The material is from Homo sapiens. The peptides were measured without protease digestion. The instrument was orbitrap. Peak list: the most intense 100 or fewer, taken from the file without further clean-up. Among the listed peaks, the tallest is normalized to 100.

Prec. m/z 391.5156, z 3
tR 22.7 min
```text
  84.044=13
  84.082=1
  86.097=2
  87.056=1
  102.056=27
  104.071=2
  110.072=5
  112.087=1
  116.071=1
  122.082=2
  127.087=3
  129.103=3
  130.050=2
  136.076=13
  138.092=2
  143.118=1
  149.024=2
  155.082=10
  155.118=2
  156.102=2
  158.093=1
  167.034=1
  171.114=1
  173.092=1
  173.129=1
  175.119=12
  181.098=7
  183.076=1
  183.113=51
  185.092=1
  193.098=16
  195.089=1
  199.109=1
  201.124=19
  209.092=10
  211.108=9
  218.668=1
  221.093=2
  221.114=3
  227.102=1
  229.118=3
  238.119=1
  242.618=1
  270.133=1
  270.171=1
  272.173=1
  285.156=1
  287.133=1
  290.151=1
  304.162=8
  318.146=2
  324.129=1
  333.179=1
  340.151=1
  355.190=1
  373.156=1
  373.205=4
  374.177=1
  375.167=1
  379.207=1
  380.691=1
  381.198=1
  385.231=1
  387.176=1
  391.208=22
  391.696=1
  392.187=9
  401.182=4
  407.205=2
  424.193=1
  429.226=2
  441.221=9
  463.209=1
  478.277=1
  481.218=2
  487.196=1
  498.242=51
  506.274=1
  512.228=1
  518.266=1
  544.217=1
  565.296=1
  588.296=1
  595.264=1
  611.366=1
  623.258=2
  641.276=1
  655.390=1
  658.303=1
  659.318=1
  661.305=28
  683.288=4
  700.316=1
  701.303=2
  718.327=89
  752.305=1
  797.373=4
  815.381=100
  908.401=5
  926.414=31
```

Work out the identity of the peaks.
175.119 is y1 | 304.162 is y2 | 441.221 is y3 | 221.114 is y3++ | 498.242 is y4 | 661.305 is y5 | 718.327 is y6 | 815.381 is y7 | 229.118 is b2 | 158.093 is y1-NH3 | 287.133 is y2-NH3 | 424.193 is y3-NH3 | 481.218 is y4-NH3 | 700.316 is y6-H2O | 701.303 is y6-NH3 | 797.373 is y7-H2O | 926.414 is y8-H2O | 211.108 is b2-H2O | 340.151 is b3-H2O | 102.056 is a1 | 201.124 is a2 | 127.087 is int PG-CO | 155.082 is int PG | 193.098 is int GY-CO | 195.089 is int GH | 199.109 is int EP-CO | 209.092 is int EP-H2O | 221.093 is int GY | 227.102 is int EP | 318.146 is int PGY | 324.129 is int GHE | 375.167 is int PGYG | 487.196 is int YGHE | 512.228 is int PGYGH | 84.044 is immonium E-H2O | 110.072 is immonium H | 112.087 is immonium R-NH3 | 136.076 is immonium Y

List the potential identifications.
EVEPGYGHER
Match probability: 99%

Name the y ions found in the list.
y1, y2, y3, y4, y5, y6 and y7.

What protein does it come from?
Adenylate cyclase type 1 (ADCY1, Q08828), residues 453 to 462.

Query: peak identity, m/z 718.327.
m/z 718.327 is identified as y6, representing the last 6 residues (GYGHER), charge 1+.

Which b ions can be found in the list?
b2.